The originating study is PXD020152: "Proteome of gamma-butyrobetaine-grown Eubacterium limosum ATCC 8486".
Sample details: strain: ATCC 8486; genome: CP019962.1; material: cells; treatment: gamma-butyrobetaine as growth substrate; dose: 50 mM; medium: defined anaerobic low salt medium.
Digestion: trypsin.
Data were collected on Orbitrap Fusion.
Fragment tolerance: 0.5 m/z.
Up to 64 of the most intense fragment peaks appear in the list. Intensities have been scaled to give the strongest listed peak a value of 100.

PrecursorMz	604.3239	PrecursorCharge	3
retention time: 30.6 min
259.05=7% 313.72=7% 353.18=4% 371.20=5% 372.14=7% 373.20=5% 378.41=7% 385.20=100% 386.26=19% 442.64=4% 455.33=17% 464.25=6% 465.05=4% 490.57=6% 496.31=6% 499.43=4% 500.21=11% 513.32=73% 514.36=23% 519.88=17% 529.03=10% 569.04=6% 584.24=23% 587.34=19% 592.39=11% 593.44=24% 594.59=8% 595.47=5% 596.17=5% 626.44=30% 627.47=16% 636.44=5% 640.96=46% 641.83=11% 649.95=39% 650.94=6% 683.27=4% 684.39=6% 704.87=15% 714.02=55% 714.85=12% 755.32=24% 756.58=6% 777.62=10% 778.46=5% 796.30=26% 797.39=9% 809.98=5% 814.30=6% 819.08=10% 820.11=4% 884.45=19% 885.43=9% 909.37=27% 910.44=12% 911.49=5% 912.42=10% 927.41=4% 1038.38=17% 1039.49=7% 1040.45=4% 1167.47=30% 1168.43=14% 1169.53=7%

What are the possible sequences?
EQGKEELLEEIQPLR
Match probability: 0.99
Not ruled out: -

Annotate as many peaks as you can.
  385.20 y3
  513.32 y4
  626.44 y5
  313.72 y5 2+
  755.32 y6
  884.45 y7
  442.64 y7 2+
  499.43 y8 2+
  777.62 y13 2+
  814.30 b7
  927.41 b8
  464.25 b8 2+
  529.03 b9 2+
  593.44 b10 2+
  649.95 b11 2+
  714.02 b12 2+
  819.08 b14 2+
  496.31 y4-NH3
  683.27 b6-H2O
  455.33 b8-H2O 2+
  519.88 b9-H2O 2+
  584.24 b10-H2O 2+
  640.96 b11-H2O 2+
  704.87 b12-H2O 2+
  809.98 b14-H2O 2+
  386.26 y3 M+1
  514.36 y4 M+1
  627.47 y5 M+1
  885.43 y7 M+1

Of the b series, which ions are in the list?
b7, b8, b9, b10, b11, b12 and b14.